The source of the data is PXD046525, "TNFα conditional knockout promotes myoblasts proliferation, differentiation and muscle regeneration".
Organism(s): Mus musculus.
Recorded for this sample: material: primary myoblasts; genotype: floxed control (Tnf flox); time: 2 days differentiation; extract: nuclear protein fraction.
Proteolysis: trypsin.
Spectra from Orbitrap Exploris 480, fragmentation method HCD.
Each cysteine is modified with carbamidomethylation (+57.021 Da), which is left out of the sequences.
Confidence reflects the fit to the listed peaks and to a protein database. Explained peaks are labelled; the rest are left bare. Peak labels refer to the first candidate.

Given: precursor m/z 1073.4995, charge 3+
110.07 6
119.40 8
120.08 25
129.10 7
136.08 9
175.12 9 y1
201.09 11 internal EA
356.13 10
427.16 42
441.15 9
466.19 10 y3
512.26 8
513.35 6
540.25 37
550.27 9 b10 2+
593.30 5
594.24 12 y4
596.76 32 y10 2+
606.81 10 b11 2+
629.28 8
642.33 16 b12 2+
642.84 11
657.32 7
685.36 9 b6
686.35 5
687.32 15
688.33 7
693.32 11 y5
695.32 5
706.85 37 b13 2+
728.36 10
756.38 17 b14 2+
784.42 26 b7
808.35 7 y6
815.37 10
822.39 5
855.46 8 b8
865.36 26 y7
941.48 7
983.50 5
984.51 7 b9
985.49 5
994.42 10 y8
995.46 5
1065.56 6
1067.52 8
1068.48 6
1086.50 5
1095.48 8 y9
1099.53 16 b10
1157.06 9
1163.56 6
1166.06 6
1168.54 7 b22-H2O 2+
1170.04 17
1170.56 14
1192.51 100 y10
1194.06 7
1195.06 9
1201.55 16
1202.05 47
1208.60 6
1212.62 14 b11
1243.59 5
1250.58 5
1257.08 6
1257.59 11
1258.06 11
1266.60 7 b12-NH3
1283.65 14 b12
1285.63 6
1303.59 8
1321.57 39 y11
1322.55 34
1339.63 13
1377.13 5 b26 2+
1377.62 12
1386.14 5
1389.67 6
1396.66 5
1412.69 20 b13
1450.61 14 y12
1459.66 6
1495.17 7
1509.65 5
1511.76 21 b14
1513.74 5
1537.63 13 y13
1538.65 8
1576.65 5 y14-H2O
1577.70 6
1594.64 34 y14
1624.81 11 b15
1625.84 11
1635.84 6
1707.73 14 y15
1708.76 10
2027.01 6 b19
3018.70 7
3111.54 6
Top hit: KNLEEAVAEDLAEVLGSEEPTEGDVQCMR (99%)
Modified residues: only the fixed ones; Formula: C132H216N36O53S2; Calculated monoisotopic mass: 3217.4755 Da; Precursor error: +0.4 ppm; Backbone bonds with an ion: 22 of 28; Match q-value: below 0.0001; From protein: Xin actin-binding repeat-containing protein 1 (Xirp1, O70373)